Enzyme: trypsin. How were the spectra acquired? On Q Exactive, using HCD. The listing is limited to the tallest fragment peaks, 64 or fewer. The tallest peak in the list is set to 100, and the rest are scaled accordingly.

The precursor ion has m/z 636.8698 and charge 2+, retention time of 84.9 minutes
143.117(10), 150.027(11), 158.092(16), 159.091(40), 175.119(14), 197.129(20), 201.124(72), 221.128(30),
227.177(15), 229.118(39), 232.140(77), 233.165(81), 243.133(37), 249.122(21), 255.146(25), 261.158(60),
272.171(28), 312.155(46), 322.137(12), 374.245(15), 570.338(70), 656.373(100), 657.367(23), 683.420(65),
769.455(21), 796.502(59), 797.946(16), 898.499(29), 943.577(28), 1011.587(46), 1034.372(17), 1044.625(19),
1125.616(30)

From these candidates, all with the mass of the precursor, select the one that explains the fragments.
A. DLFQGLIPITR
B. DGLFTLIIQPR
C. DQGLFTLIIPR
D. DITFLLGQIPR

Best fit: D
b and y ions that find a matching peak: 3 for A, 2 for B, 2 for C and 8 for D.

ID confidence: firm
Matched peaks:
158.092: y_1-NH3
175.119: y_1
201.124: a_2
221.128: int(TF-CO)
227.177: int(LL)
229.118: b_2
233.165: int(FL-CO)
249.122: int(TF)
255.146: y_2-NH3
261.158: int(FL)
272.171: y_2
312.155: b_3-H2O
374.245: int(FLL)
570.338: y_5
683.420: y_6
796.502: y_7
943.577: y_8
1044.625: y_9